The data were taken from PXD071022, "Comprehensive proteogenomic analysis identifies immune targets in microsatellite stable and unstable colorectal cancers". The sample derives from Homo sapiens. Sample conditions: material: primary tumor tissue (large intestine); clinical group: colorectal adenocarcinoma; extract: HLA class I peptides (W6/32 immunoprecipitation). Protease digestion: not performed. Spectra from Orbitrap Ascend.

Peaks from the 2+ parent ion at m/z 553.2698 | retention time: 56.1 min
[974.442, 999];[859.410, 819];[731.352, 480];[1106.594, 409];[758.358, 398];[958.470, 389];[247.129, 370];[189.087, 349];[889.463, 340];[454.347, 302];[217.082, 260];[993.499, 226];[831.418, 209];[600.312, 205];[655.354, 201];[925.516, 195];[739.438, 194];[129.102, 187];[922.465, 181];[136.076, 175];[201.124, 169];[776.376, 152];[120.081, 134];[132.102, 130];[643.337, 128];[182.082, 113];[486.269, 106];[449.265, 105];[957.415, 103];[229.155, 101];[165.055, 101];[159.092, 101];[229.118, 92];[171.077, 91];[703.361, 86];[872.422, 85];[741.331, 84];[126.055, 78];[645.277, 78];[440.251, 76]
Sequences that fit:
1. SELRNMQDL 0.99
Precursor mass error: +1.5 ppm
Intensity explained: 57%
Bond coverage: 7 of 8
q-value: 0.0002
Labelled peaks:
[974.442, 999] "b8";[859.410, 819] "b7";[731.352, 480] "b6";[1106.594, 409] "?";[758.358, 398] "y6-H2O";[958.470, 389] "?";[247.129, 370] "y2";[189.087, 349] "a2";[889.463, 340] "y7";[454.347, 302] "?";[217.082, 260] "b2";[993.499, 226] "?";[831.418, 209] "a7";[600.312, 205] "b5";[655.354, 201] "?";[925.516, 195] "?";[739.438, 194] "?";[129.102, 187] "?";[922.465, 181] "?";[136.076, 175] "?";[201.124, 169] "?";[776.376, 152] "y6";[120.081, 134] "?";[132.102, 130] "y1";[643.337, 128] "?";[182.082, 113] "?";[486.269, 106] "b4";[449.265, 105] "?";[957.415, 103] "b8-NH3";[229.155, 101] "?";[165.055, 101] "?";[159.092, 101] "?";[229.118, 92] "y2-H2O";[171.077, 91] "?";[703.361, 86] "a6";[872.422, 85] "?";[741.331, 84] "?";[126.055, 78] "?";[645.277, 78] "?";[440.251, 76] "?"